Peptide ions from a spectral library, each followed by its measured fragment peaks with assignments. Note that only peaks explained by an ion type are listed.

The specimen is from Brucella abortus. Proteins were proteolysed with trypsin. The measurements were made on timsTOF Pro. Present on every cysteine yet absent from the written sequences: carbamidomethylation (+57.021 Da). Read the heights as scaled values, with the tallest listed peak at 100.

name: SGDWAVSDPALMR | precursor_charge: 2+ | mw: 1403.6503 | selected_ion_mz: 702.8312
# Product m/z;relative abundance;assignment
289.128;3;y2-NH3+
373.153;6;int. DWA
418.175;10;a4+
419.244;4;y3+
428.154;10;b4-H2O+
446.169;12;b4+
490.277;5;y4+
499.192;12;b5-H2O+
517.204;59;b5+
570.303;4;y5-NH3+
587.334;85;y5+
616.271;14;b6+
685.326;3;y6-NH3+
789.388;87;y7+
818.333;5;b8+
888.461;100;y8+
959.498;32;y9+
END
Reliability: near certain, 99%

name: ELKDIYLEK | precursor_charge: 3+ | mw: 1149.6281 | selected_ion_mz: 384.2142
# Product m/z;relative abundance;assignment
215.137;3;a2+
258.143;12;y2-H2O+
276.156;3;y2+
353.222;5;b3-H2O+
357.215;14;int. LKD
371.228;3;b3+
389.240;22;y3+
468.245;100;b4-H2O+
486.257;8;b4+
552.309;10;y4+
599.344;1;b5+
908.514;3;y7+
END
Reliability: very likely, 90%

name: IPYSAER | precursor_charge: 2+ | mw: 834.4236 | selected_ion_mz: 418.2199
# Product m/z;relative abundance;assignment
288.117;4;int. SAE
375.197;4;y3+
445.203;2;y4-NH3+
462.230;63;y4+
548.237;9;int. PYSAE
625.295;100;y5+
704.331;2;y6-H2O+
722.346;97;y6+
END
Reliability: very likely, 95%

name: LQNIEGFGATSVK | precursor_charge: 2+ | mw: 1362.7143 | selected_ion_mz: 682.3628
# Product m/z;relative abundance;assignment
242.151;18;b2+
243.109;5;int. QN
339.166;20;b3-NH3+
356.193;52;b3+
357.179;4;int. NIE
434.262;16;y4+
441.283;15;a4+
469.276;18;b4+
544.308;3;y6-H2O+
561.788;7;y11++
562.319;15;y6+
570.326;6;a5+
581.292;12;b5-NH3+
598.321;17;b5+
625.828;11;y12++
673.849;18;p-NH3++
709.390;7;y7+
766.410;52;y8+
802.417;8;b7+
841.421;4;b8-H2O+
877.443;9;y9-H2O+
895.452;100;y9+
990.530;4;y10-H2O+
1008.533;39;y10+
1122.584;19;y11+
1232.625;16;y12-H2O+
1233.627;23;y12-NH3+
END
Reliability: near certain, 99%